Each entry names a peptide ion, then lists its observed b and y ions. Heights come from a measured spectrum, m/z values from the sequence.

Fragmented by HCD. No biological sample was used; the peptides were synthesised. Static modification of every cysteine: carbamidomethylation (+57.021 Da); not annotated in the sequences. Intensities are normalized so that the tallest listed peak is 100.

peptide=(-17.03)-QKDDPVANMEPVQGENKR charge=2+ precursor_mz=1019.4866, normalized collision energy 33
175.119 : 18 y1
240.134 : 6 b2
303.214 : 4 y2
355.161 : 10 b3
417.257 : 11 y3
470.188 : 52 b4
546.299 : 3 y4
567.241 : 9 b5
603.321 : 21 y5
651.317 : 1 y11(2+)
666.309 : 27 b6
686.836 : 5 y12(2+)
731.379 : 17 y6
736.370 : 2 y13(2+)
737.346 : 15 b7
784.896 : 34 y14(2+)
830.448 : 4 y7
842.410 : 4 y15(2+)
851.389 : 6 b8
899.923 : 1 y16(2+)
927.501 : 100 y8
982.430 : 4 b9
1056.543 : 31 y9
1111.472 : 6 b10
1187.584 : 24 y10
1301.627 : 38 y11
1307.594 : 1 b12
1372.664 : 50 y12
1471.732 : 5 y13
1568.785 : 11 y14

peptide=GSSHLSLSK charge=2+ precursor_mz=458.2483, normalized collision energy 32
145.061 : 17 b2
147.113 : 80 y1
234.145 : 98 y2
285.138 : 1 b6(2+)
342.706 : 100 y6(2+)
347.229 : 18 y3
369.152 : 46 b4
385.196 : 2 b8(2+)
386.222 : 73 y7(2+)
429.738 : 35 y8(2+)
434.261 : 73 y4
482.236 : 48 b5
547.345 : 87 y5
569.268 : 48 b6
682.352 : 20 b7
684.404 : 32 y6
769.384 : 13 b8
771.436 : 23 y7

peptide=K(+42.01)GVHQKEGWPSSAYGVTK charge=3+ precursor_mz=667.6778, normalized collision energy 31
147.113 : 14 y1
228.134 : 14 b2
248.160 : 16 y2
327.203 : 10 b3
404.250 : 8 y4
425.233 : 4 b7(2+)
453.743 : 4 b8(2+)
455.237 : 63 y9(2+)
464.262 : 16 b4
546.783 : 40 b9(2+)
548.277 : 3 y10(2+)
567.314 : 9 y5
592.320 : 18 b5
595.309 : 10 b10(2+)
638.351 : 8 y6
720.415 : 5 b6
725.383 : 23 y7
812.415 : 32 y8
827.902 : 10 b15(2+)
837.915 : 12 y15(2+)
887.450 : 3 y16(2+)
906.479 : 17 b8
909.468 : 100 y9
915.960 : 5 y17(2+)
1092.558 : 34 b9
1152.568 : 3 y11

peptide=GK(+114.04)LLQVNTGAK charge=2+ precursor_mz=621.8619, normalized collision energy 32
147.113 : 7 y1
218.150 : 2 y2
275.171 : 6 y3
300.167 : 27 b2
376.219 : 13 y4
413.251 : 31 b3
490.262 : 23 y5
526.335 : 11 b4
589.330 : 33 y6
593.351 : 6 y10(2+)
654.393 : 2 b5
717.389 : 37 y7
753.462 : 3 b6
830.473 : 82 y8
943.557 : 100 y9

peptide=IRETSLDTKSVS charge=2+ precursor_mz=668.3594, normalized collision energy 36
205.118 : 3 y2
270.192 : 4 b2
399.235 : 2 b3
408.217 : 2 b7(2+)
420.245 : 3 y4
458.740 : 2 b8(2+)
500.283 : 3 b4
521.293 : 4 y5
522.788 : 3 b9(2+)
566.304 : 49 b10(2+)
587.315 : 8 b5
615.838 : 8 b11(2+)
700.399 : 15 b6
815.426 : 100 b7
916.473 : 37 b8
1044.568 : 15 b9
1131.600 : 1 b10

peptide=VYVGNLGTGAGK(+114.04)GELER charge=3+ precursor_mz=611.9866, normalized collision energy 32
175.119 : 22 y1
263.139 : 100 b2
304.162 : 14 y2
362.207 : 4 b3
417.246 : 18 y3
423.227 : 7 y6(2+)
451.738 : 7 y7(2+)
487.257 : 7 y8(2+)
515.767 : 10 y9(2+)
533.272 : 2 b5
546.288 : 11 y4
566.291 : 15 y10(2+)
594.802 : 27 y11(2+)
603.310 : 83 y5
646.356 : 2 b6
651.344 : 22 y12(2+)
708.365 : 10 y13(2+)
709.357 : 2 b14(2+)
736.876 : 28 y14(2+)
786.410 : 23 y15(2+)
845.448 : 18 y6
867.942 : 5 y16(2+)
902.469 : 62 y7
973.506 : 25 y8
1030.528 : 70 y9
1131.575 : 38 y10
1188.597 : 95 y11
1301.681 : 10 y12
1415.724 : 2 y13
1472.745 : 4 y14